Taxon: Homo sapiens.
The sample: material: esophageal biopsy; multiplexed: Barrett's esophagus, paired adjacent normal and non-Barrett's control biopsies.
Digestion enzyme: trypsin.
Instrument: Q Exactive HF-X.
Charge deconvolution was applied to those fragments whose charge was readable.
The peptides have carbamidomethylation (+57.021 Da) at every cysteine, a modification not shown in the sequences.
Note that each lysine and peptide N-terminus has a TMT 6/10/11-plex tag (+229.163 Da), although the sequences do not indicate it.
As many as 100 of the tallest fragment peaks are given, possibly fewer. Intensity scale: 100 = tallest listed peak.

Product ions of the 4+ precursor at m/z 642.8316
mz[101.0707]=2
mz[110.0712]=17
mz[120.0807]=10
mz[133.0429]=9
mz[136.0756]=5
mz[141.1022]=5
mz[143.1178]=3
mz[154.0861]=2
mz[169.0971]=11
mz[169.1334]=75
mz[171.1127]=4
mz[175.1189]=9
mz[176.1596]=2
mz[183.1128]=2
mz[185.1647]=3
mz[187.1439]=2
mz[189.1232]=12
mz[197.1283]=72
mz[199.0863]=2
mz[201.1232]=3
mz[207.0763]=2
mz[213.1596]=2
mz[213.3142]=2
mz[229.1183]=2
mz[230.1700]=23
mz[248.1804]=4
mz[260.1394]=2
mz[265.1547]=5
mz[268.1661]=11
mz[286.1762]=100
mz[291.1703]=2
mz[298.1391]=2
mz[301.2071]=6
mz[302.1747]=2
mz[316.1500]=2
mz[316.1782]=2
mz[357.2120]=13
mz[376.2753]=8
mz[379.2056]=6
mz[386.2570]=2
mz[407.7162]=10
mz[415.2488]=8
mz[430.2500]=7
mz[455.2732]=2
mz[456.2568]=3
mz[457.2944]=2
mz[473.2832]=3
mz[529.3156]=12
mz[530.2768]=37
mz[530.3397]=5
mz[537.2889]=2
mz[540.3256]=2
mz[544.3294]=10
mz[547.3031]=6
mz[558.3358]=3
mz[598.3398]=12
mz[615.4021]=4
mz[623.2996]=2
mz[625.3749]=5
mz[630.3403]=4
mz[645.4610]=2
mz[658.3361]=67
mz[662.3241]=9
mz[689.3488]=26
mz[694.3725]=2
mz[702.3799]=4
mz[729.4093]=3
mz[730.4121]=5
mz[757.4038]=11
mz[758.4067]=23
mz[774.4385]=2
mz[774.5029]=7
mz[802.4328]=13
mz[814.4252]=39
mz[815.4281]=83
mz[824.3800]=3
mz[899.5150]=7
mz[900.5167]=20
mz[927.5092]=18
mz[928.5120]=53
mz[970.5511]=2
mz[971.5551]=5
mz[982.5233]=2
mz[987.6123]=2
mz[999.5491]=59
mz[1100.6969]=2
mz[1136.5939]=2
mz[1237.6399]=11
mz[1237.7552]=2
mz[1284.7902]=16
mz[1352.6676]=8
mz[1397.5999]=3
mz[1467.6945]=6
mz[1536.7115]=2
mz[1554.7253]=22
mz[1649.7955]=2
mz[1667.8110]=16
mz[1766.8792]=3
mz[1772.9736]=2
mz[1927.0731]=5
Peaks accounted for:
175.1189,y1
645.4610,y3
774.5029,y4
1136.5939,y7
1237.6399,y8
1352.6676,y9
1467.6945,y10
1554.7253,y11
1667.8110,y12
1766.8792,y13
430.2500,b2
529.3156,b3
689.3488,b4
802.4328,b5
1536.7115,y11-H2O
1649.7955,y12-H2O
774.4385,a5
133.0429,imm C(cam)
230.1700,intact tag
Best hit: EAVCIVLSDDTCSDEKIR
Confidence: strong
PTMs: only the fixed ones | Molecular formula: C101[13C]8H184N26[15N]2O38S2 | Monoisotopic mass: 2567.2977 Da | Precursor error: -0.2 ppm | Protein: Transitional endoplasmic reticulum ATPase (VCP, P55072) | Species: Homo sapiens | Stretches of unproven order: E1-A2, C12-D14, K16-I17